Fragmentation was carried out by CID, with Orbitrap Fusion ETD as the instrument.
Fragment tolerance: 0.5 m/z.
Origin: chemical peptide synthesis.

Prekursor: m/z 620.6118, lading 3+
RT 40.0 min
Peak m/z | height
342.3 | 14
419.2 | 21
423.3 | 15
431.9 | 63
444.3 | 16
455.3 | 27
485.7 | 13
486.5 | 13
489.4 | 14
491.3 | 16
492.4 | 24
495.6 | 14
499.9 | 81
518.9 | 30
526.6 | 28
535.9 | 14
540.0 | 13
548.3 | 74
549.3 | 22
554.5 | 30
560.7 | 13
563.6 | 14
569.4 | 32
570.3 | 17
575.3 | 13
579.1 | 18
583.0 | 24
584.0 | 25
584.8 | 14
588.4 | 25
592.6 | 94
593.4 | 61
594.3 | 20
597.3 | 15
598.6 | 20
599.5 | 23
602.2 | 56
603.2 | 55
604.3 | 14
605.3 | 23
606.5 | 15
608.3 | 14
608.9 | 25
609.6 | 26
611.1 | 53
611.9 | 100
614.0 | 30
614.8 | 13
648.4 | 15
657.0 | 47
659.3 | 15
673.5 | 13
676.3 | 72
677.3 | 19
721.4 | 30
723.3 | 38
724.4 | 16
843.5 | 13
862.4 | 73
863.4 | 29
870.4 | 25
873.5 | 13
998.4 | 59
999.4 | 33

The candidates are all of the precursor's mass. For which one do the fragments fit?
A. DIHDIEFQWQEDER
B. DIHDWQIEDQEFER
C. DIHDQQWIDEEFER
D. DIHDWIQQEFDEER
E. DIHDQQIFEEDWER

Option: A; peptide: DIHDIEFQWQEDER.

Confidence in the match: 99%
Matched peaks: y3 = 419.2 | y4 = 548.3 | y5 = 676.3 | y6 = 862.4 | y6++ = 431.9 | y8++ = 569.4 | b6 = 723.3 | b7 = 870.4 | b8 = 998.4 | b8++ = 499.9 | b9++ = 592.6 | b10++ = 657.0 | b11++ = 721.4 | b13++ = 843.5 | y5-NH3 = 659.3 | y4 M+1 = 549.3 | y5 M+1 = 677.3 | b6 M+1 = 724.4 | y6 M+1 = 863.4 | b8 M+1 = 999.4